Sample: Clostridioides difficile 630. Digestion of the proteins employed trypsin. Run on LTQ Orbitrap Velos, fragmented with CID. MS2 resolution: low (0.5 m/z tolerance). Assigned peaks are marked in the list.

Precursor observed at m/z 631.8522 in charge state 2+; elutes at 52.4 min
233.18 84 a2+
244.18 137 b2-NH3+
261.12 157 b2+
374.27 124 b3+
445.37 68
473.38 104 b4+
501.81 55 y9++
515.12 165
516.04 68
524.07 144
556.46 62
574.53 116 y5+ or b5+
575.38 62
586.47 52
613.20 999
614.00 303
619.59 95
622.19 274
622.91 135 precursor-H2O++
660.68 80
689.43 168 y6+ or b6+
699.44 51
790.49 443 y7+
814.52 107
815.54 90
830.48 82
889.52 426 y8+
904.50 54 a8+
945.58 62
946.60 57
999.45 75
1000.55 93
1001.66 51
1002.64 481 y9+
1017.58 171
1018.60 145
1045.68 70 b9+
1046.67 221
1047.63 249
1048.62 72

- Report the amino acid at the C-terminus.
  K = lysine.

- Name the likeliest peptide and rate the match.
  IFIVTDENIAK, confident

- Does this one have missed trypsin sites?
  Zero.

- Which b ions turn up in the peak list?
  b2, b3, b4 and b9.

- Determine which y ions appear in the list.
  y7, y8 and y9.